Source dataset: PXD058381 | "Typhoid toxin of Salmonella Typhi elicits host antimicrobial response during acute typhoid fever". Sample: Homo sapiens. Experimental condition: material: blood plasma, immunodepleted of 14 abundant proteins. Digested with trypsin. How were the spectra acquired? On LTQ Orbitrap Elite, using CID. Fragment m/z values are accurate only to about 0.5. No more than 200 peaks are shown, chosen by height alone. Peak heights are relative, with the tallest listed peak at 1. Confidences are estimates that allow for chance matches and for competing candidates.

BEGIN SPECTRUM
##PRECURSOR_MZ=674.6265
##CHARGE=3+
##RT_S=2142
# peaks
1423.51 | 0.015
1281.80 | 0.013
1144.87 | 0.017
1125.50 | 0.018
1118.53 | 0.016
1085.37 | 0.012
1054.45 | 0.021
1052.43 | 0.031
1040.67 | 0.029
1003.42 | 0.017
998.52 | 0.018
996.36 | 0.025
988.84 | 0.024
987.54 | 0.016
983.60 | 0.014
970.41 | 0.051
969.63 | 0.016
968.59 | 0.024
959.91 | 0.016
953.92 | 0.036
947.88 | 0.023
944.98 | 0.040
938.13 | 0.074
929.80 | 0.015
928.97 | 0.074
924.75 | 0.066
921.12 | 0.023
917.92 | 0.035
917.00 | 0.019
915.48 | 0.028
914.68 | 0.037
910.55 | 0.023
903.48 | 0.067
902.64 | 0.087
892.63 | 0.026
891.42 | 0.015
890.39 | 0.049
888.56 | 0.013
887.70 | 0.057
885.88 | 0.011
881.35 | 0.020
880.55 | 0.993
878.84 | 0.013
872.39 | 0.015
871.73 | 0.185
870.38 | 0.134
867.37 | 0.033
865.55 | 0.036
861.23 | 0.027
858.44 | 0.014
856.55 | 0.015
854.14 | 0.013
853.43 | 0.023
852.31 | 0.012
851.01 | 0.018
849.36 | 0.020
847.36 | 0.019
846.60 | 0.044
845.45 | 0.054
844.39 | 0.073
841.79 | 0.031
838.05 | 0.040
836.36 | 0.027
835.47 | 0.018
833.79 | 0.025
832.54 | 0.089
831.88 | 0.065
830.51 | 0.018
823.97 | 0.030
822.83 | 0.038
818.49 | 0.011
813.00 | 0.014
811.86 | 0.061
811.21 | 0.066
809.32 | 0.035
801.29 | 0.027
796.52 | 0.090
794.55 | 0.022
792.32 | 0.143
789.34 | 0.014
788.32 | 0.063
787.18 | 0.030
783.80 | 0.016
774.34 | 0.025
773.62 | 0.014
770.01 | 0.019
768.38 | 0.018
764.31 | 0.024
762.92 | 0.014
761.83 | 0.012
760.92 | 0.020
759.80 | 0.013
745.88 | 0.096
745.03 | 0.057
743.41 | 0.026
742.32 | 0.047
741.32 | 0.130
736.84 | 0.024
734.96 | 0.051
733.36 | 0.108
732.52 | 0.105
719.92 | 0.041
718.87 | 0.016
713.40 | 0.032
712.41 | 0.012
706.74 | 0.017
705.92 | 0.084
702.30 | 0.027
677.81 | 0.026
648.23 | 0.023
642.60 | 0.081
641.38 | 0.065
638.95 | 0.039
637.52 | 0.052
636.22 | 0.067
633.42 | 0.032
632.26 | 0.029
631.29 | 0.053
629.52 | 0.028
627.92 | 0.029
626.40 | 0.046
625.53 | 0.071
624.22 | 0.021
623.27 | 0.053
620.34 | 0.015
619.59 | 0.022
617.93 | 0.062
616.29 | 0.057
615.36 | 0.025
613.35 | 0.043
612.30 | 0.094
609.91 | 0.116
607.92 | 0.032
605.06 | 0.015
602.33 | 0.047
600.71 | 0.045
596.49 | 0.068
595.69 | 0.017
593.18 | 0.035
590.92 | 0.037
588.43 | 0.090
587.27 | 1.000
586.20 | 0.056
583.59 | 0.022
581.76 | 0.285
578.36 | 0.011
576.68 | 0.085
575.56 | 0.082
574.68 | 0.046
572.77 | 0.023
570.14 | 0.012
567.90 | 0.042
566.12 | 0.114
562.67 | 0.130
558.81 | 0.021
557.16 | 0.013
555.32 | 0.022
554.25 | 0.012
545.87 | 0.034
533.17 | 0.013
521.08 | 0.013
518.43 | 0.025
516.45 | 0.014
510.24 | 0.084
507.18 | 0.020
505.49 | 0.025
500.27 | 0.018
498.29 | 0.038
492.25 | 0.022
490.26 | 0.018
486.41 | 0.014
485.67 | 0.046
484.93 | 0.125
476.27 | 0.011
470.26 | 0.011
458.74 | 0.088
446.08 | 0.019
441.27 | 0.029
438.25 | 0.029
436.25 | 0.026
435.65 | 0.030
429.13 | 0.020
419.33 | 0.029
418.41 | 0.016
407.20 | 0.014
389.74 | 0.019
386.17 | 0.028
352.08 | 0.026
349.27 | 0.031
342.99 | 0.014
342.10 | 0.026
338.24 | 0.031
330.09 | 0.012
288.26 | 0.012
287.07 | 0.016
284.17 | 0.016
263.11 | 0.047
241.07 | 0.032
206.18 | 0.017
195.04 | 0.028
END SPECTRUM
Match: (fo)-FSPATHPSEGLEENYC(cam)R
Estimated confidence: 55%
Runners-up: FS(fo)PATHPSEGLEENYC(cam)R (confidence 35%)
Organism: Homo sapiens
Precursor neutral mass: 2020.858 Da
What each peak is (first sequence): b2 (263.11); y3 (498.29); y15+++ (587.27); y4 (612.30); y4 13C (613.35); b13++ (705.92); y5 (741.32); y5 13C (742.32); y12++ (745.88); y13++ (796.52); y6 (870.38); y15-H2O++ or y15-NH3++ (871.73); y15++ (880.55)